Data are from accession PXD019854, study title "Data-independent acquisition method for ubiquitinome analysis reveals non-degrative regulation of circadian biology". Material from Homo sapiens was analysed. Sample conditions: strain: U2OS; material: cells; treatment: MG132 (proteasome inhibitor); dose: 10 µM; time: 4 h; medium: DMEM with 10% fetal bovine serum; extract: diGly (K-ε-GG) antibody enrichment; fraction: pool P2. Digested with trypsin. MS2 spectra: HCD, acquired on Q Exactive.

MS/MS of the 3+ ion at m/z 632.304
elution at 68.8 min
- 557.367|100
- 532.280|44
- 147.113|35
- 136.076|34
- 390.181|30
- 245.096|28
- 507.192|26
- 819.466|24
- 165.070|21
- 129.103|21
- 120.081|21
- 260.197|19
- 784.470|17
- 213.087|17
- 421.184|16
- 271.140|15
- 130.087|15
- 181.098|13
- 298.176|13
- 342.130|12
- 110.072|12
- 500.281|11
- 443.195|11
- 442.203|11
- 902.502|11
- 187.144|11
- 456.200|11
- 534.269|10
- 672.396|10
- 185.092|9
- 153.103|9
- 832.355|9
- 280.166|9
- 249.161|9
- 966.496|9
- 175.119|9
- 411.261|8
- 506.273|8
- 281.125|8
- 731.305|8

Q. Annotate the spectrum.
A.
y1 +K 147.113
y2 +L 260.197
y3++ +L 187.144
y5 +PS 557.367
y6 +D 672.396
y7 +F 819.466
y8 +M(+15.99) 966.496
y9++ +P 532.280
b2 +M(+15.99)K(+114.04) 390.181
b5 +PDE 731.305
b6 +T 832.355
y1-H2O 129.103
y1-NH3 130.087
y8-CH4SO 902.502
y9-CH4SO++ 500.281
b7-H2O++ 456.200
int(PS) 185.092
int(PD) 213.087
int(PM(+15.99)) 245.096
int(PSL-H2O) 280.166
int(PSL) 298.176
int(PDE) 342.130
int(PSLL) 411.261
int(PM(+15.99)FD) 507.192
Imm-F 120.081

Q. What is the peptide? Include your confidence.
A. M(+15.99)K(+114.04)PDETPM(+15.99)FDPSLLK
Assignment confidence: 99%

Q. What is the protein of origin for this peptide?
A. Glucosamine 6-phosphate N-acetyltransferase (GNPNAT1, Q96EK6), residues 1 to 15.